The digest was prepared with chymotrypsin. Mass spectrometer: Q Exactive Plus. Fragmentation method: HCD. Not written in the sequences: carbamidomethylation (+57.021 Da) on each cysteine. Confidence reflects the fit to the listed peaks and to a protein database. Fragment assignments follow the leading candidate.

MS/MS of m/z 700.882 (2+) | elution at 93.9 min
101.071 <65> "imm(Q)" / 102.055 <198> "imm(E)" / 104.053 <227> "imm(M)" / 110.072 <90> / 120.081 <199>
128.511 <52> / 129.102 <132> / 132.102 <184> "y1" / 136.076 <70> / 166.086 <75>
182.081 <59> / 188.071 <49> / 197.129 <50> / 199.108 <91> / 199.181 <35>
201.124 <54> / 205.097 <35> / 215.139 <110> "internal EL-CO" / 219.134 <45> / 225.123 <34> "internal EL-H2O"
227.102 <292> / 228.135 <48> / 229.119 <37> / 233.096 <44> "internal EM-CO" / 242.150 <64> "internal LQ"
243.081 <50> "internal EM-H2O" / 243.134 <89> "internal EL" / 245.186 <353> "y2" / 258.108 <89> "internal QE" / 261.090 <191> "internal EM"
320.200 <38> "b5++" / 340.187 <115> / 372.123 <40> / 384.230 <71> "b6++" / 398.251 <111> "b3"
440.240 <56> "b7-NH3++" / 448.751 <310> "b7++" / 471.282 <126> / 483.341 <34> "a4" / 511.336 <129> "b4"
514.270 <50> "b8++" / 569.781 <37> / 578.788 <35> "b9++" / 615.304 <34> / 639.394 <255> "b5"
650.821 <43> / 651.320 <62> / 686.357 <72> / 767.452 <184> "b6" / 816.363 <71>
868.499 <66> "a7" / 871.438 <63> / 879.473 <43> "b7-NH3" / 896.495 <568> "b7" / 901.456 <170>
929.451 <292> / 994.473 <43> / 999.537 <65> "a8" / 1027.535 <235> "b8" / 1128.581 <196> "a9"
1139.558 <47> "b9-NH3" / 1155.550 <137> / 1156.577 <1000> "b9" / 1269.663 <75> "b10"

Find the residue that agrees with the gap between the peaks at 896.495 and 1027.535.
Taking the difference yields 131.040, in agreement with methionine (M), residue mass 131.040.

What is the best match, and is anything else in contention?
RLQLQQEMELL, confident, 99%

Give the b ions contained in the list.
b3, b4, b5, b6, b7, b8, b9 and b10.

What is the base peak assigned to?
The ion at m/z 1156.577 is b9, corresponding to the first 9 residues (RLQLQQEME), charge 1+.

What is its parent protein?
Serine/threonine-protein kinase TAO3 (TAOK3, Q9H2K8), residues 799 to 809.

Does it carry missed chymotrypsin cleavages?
Number missed: 3, directly after L2, L4 and L10.